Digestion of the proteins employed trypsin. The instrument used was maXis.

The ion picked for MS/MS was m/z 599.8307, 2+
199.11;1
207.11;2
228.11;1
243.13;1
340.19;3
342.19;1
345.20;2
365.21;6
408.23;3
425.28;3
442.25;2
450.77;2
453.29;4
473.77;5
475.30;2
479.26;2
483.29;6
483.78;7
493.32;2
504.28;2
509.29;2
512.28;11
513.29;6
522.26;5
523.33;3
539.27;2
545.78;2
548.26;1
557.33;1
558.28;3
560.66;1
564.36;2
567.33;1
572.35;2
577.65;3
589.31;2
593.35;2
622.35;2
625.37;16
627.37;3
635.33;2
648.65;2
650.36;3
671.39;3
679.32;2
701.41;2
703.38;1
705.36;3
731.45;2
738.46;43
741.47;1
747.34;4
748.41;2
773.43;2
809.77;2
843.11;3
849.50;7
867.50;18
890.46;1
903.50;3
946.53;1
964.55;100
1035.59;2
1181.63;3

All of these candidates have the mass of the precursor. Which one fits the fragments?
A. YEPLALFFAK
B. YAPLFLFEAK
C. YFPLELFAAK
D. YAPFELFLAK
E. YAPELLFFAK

The answer is E, YAPELLFFAK.

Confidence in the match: 99%
Interpreted peaks: a2 at 207.11; int EL at 243.13; int PEL at 340.19; y3 at 365.21; int LFF at 408.23; y8-H2O 2+ at 473.77; int LFFA at 479.26; y9-H2O 2+ at 509.29; y4 at 512.28; y5 at 625.37; y6 at 738.46; y7-H2O at 849.50; y7 at 867.50; y8-H2O at 946.53; y8 at 964.55; y9 at 1035.59